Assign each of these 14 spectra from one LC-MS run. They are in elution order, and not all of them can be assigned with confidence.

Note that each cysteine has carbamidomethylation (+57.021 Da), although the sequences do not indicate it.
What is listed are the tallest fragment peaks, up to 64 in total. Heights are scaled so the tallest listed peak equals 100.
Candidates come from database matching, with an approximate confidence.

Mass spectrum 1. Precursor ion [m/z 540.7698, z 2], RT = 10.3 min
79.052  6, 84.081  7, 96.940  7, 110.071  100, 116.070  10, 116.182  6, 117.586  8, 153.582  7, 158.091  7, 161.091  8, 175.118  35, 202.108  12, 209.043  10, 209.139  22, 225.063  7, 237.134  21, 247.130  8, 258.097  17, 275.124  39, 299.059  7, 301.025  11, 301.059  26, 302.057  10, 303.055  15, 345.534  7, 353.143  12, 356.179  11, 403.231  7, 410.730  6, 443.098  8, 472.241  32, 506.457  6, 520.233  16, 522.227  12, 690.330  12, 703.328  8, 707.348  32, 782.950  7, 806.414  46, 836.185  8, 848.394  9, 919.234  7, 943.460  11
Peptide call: HHVNVSMTR [99%]
Marked peaks:
110.071 imm H
158.091 y1-17
175.118 y1
209.139 internal HV-28
237.134 internal HV
247.130 a2
275.124 b2
356.179 b3-18
472.241 y8^2
707.348 y6
806.414 y7

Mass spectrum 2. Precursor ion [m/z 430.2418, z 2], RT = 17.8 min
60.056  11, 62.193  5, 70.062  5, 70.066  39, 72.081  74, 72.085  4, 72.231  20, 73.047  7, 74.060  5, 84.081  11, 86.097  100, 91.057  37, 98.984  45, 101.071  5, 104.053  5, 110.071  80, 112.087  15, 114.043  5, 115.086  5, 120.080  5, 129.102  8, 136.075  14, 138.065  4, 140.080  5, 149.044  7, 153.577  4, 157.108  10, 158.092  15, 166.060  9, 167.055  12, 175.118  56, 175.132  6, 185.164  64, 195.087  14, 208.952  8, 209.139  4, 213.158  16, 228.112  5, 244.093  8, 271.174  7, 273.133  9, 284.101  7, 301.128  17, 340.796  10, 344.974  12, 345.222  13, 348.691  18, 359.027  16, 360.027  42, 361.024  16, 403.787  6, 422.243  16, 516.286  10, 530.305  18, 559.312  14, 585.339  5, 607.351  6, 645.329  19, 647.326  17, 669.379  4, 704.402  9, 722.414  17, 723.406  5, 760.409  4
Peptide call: VLMAQAAR [80%]
Marked peaks:
72.081 imm V
86.097 imm L/I
101.071 imm Q
104.053 imm M
112.087 imm R-17
157.108 y1-18
158.092 y1-17
175.118 y1
185.164 a2
213.158 b2
516.286 y5
647.326 y6
760.409 y7

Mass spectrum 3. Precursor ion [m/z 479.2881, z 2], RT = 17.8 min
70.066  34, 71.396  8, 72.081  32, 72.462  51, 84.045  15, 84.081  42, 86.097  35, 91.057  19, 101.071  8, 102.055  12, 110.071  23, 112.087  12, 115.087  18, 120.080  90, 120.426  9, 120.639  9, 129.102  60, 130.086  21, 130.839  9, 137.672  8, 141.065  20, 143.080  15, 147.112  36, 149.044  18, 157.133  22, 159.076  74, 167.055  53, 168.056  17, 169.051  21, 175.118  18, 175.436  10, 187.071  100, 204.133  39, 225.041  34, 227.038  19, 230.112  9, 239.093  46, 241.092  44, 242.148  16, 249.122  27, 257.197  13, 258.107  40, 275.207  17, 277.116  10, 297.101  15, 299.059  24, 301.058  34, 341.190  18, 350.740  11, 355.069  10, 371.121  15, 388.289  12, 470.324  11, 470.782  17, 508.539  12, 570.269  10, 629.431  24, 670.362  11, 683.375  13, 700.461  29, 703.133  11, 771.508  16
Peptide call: DAAAGALLKK [99%]
Marked peaks:
84.081 imm K-17
86.097 imm L/I
129.102 y1-18
130.086 y1-17
147.112 y1
159.076 a2
187.071 b2
230.112 a3
242.148 internal GAL
257.197 y2-18
258.107 b3
275.207 y2
350.740 y7^2
388.289 y3
470.782 parent-17^2
629.431 y6
683.375 b8
700.461 y7
771.508 y8

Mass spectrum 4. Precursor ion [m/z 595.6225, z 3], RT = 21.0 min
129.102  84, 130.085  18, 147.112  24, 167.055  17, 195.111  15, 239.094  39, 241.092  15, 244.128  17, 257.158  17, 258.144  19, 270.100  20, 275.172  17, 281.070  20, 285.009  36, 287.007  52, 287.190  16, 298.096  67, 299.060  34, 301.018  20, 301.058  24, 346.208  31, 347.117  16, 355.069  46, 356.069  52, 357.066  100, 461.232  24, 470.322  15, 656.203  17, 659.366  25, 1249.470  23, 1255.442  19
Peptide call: CHDGADKTQIVVDAQK [90%]
Marked peaks:
129.102 y1-18
130.085 y1-17
147.112 y1
257.158 y2-18
258.144 y2-17
270.100 a2
275.172 y2
298.096 b2
346.208 y3
461.232 y4
656.203 b6
659.366 y6

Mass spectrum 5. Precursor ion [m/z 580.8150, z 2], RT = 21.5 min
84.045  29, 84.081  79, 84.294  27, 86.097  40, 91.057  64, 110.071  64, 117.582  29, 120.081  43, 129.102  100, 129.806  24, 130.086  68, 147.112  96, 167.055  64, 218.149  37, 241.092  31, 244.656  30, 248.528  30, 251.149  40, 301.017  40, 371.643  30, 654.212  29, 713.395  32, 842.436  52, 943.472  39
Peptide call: SRIDALGETAK [90%]
Marked peaks:
84.045 imm E-18
84.081 imm K-17
86.097 imm L/I
129.102 y1-18
130.086 y1-17
147.112 y1
218.149 y2
713.395 b7
842.436 b8
943.472 b9

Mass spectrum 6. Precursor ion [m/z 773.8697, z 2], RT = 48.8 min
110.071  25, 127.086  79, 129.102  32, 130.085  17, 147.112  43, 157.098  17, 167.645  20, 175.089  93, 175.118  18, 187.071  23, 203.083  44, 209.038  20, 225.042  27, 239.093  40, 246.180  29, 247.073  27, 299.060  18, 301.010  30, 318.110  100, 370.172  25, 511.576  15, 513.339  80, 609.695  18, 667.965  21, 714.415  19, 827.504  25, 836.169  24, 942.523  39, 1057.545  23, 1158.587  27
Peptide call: AMDATDDLSNPAVVK [99%]
Marked peaks:
129.102 y1-18
130.085 y1-17
147.112 y1
175.089 a2
187.071 internal DA
203.083 b2
246.180 y2
247.073 internal MD
318.110 b3
370.172 internal SNPA
513.339 y5
714.415 y7
827.504 y8
942.523 y9
1057.545 y10
1158.587 y11

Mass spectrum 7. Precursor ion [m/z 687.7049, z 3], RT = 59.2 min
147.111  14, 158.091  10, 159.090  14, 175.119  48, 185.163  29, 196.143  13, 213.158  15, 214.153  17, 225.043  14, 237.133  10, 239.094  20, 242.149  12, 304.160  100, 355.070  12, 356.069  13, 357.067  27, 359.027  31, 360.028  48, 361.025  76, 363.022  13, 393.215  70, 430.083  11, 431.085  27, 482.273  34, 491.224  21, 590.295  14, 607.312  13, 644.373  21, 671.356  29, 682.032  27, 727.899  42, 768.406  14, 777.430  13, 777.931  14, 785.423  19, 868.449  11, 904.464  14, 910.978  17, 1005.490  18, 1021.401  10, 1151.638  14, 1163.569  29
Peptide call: QLEHVIGLTAVDPIRDER [90%]
Marked peaks:
158.091 y1-17
175.119 y1
185.163 internal VI-28
213.158 internal VI
214.153 a2
237.133 internal HV
242.149 b2
304.160 y2
393.215 y6^2
482.273 internal DPIR
491.224 b4-17
590.295 b5-17
607.312 b5
671.356 y12^2
682.032 parent-17^3
727.899 y13^2
785.423 y6

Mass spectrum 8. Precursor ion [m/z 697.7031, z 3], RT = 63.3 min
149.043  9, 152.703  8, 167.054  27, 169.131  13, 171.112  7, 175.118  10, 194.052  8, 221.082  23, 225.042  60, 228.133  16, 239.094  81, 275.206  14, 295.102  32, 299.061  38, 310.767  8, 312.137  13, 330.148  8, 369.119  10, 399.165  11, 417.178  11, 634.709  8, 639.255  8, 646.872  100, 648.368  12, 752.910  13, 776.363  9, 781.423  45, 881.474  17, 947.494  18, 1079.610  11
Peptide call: TPMSLGPDPVPADRVNVIGR [90%]
Marked peaks:
171.112 a2
175.118 y1
312.137 b3-18
330.148 b3
399.165 b4-18
417.178 b4
646.872 y12^2
752.910 y14^2
781.423 y15^2
881.474 y17^2

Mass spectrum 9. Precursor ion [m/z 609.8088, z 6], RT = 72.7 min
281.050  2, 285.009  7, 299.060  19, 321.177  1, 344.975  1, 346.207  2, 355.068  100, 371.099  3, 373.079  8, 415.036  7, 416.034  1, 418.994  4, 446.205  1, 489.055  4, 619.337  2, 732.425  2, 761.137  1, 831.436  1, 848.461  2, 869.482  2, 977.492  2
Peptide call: NMLSPAANFQARPTKNDHIEVWYTHLNLASSK [60%]
Marked peaks:
321.177 y3
446.205 b4
619.337 y6
732.425 y7
869.482 y8

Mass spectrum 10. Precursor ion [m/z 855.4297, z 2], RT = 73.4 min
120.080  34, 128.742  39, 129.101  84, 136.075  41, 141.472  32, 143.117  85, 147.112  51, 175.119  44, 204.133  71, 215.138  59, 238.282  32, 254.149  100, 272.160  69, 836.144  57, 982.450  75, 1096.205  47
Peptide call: GITLTLEGESNDYLGK [90%]
Marked peaks:
129.101 y1-18
136.075 imm Y
143.117 a2
147.112 y1
204.133 y2
215.138 internal IT
254.149 b3-18
272.160 b3
982.450 y9

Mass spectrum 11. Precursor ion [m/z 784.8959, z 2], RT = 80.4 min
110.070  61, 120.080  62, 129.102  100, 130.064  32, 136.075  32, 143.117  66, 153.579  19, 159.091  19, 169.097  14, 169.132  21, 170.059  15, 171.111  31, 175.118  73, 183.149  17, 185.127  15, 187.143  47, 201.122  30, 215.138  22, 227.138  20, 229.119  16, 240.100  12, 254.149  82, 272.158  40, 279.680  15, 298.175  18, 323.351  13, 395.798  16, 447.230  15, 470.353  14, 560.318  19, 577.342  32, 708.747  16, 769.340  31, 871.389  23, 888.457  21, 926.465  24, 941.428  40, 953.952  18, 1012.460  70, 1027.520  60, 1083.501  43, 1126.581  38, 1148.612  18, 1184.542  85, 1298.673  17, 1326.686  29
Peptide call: GITITAAATTCFWR [99%]
Marked peaks:
120.080 imm F
143.117 a2
159.091 imm W
171.111 b2
175.118 y1
187.143 internal IT-28
215.138 internal IT
254.149 b3-18
272.158 b3
769.340 y5
941.428 y7
1012.460 y8
1083.501 y9
1184.542 y10

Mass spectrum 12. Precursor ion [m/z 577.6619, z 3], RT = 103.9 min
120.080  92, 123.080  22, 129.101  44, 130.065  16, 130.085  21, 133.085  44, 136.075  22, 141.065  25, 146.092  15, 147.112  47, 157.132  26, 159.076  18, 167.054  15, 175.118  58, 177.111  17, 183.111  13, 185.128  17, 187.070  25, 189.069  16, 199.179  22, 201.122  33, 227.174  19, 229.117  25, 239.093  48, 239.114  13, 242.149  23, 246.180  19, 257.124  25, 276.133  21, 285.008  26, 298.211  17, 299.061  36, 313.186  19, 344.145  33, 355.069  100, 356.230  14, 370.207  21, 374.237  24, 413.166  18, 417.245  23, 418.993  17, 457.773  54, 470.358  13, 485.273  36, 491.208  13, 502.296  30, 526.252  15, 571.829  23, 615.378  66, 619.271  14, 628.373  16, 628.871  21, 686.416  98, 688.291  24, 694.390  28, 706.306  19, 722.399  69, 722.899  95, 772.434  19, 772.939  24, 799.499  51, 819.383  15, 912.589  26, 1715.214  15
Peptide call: LDDFQSLILALQQVK [90%]
Marked peaks:
120.080 imm F
129.101 y1-18
130.085 y1-17
147.112 y1
201.122 a2
229.117 b2
246.180 y2
298.211 internal ILA
313.186 internal ALQ
344.145 b3
356.230 y3-18
370.207 internal LQQ
374.237 y3
485.273 y4-17
491.208 b4
502.296 y4
615.378 y5
619.271 b5
686.416 y6
688.291 b6-18
706.306 b6
799.499 y7
819.383 b7
912.589 y8

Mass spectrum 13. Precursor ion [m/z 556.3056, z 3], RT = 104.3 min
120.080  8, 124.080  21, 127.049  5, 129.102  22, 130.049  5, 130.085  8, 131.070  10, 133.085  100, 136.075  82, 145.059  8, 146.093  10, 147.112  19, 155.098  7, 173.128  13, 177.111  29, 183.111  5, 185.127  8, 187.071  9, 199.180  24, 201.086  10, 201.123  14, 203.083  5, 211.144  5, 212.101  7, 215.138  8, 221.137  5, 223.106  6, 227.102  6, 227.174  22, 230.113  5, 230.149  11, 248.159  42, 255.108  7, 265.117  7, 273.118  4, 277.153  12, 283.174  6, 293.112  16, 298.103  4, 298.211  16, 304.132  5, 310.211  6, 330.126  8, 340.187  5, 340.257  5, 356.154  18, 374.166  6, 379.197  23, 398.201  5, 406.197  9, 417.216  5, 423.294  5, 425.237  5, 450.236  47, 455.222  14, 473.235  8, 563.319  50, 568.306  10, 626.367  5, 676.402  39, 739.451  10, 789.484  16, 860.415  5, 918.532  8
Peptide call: GSQTVLYEILLAMTK [99%]
Marked peaks:
127.049 b2-18
129.102 y1-18
130.085 y1-17
136.075 imm Y
145.059 b2
147.112 y1
173.128 internal TV-28
183.111 internal TV-18
185.127 internal LA
199.180 internal IL-28
201.123 internal TV
203.083 internal AM
212.101 internal QT-18
227.174 internal IL
230.113 internal QT
230.149 y2-18
248.159 y2
255.108 b3-18
265.117 internal YE-28
273.118 b3
277.153 internal LY
293.112 internal YE
298.211 internal LLA
304.132 internal AMT
340.257 internal ILL
356.154 b4-18
374.166 b4
379.197 y3
406.197 internal LYE
417.216 internal LAMT
450.236 y4
455.222 b5-18
473.235 b5
563.319 y5
568.306 b6-18
676.402 y6
789.484 y7
860.415 b8-18
918.532 y8

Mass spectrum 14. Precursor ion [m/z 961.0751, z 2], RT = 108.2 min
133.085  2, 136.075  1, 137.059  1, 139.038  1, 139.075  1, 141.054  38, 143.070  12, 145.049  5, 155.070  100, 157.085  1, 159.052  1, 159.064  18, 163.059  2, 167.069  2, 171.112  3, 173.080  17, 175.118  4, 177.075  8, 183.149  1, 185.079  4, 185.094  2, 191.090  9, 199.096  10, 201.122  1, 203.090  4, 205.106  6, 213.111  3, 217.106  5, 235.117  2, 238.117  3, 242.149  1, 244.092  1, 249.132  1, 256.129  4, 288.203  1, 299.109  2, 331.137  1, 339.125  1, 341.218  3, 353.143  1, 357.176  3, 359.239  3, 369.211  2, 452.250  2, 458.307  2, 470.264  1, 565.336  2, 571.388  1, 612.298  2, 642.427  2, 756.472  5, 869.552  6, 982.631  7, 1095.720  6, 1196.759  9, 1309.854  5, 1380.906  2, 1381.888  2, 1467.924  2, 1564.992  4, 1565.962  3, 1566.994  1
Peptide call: IGADPSALTLLLNALVALR [99%]
Marked peaks:
171.112 b2
175.118 y1
242.149 b3
288.203 y2
357.176 b4
359.239 y3
458.307 y4
571.388 y5
612.298 b7
642.427 y6
756.472 y7
869.552 y8
982.631 y9
1095.720 y10
1196.759 y11
1309.854 y12
1380.906 y13
1467.924 y14
1564.992 y15

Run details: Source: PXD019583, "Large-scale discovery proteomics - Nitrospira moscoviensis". The sample was prepared from Nitrospira moscoviensis. Proteolytic enzyme: trypsin. MS used: Q Exactive.